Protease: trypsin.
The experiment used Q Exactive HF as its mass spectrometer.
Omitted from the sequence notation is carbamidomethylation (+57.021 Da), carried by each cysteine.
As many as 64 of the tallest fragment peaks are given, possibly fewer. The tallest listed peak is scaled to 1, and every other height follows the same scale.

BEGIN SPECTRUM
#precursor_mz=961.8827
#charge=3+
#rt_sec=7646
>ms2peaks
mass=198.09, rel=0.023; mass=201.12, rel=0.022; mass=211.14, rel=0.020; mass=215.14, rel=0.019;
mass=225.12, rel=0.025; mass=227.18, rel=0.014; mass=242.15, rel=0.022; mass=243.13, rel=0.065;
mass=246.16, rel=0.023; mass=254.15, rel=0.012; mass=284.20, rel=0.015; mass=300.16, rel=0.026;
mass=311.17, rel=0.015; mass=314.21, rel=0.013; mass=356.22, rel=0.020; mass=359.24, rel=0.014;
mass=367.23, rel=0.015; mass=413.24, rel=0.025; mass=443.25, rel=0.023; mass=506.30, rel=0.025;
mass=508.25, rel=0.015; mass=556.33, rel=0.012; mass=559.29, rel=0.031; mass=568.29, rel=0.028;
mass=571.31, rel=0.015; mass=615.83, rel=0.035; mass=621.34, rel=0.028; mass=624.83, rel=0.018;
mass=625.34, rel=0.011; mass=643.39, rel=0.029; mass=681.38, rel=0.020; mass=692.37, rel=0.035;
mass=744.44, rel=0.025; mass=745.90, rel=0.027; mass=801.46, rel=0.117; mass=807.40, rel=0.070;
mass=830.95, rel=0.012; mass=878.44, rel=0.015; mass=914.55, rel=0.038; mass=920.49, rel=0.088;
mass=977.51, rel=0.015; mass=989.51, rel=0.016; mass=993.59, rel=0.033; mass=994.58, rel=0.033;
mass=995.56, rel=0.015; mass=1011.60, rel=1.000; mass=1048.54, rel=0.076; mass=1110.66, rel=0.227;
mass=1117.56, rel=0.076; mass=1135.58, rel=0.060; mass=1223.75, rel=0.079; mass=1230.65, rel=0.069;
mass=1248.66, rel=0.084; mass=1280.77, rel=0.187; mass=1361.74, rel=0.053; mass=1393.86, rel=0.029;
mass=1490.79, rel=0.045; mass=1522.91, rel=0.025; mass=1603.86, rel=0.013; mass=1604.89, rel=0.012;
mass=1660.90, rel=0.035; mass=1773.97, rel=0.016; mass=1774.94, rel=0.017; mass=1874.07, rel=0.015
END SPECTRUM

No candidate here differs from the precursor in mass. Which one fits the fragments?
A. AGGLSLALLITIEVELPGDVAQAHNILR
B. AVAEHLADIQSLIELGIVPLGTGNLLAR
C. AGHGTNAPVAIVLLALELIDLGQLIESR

AVAEHLADIQSLIELGIVPLGTGNLLAR (B).

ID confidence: secure, 99%
Assigned peaks: 201.12 int. SL, 211.14 int. PL, 215.14 int. IE-28, 225.12 int. IE-18, 227.18 int. LI, 242.15 b3, 243.13 int. IE, 246.16 y2, 284.20 int. LGI, 300.16 int. VAE, 311.17 b6^2+, 314.21 int. SLI, 356.22 int. LIE, 359.24 y3, 367.23 int. GIVP, 413.24 int. LADI, 443.25 int. SLIE, 506.30 y10^2+, 508.25 b5, 559.29 b11-18^2+, 568.29 b11^2+, 615.83 b12-18^2+, 621.34 b6, 624.83 b12^2+, 643.39 y6, 681.38 b13^2+, 692.37 b7, 744.44 y7, 745.90 b14^2+, 801.46 y8, 807.40 b8, 830.95 b16^2+, 914.55 y9, 920.49 b9, 993.59 y10-18, 994.58 y10-17, 1011.60 y10, 1048.54 b10, 1110.66 y11, 1117.56 b11-18, 1135.58 b11, 1223.75 y12, 1230.65 b12-18, 1248.66 b12, 1280.77 y13, 1361.74 b13, 1393.86 y14, 1490.79 b14, 1522.91 y15, 1603.86 b15, 1660.90 b16, 1773.97 b17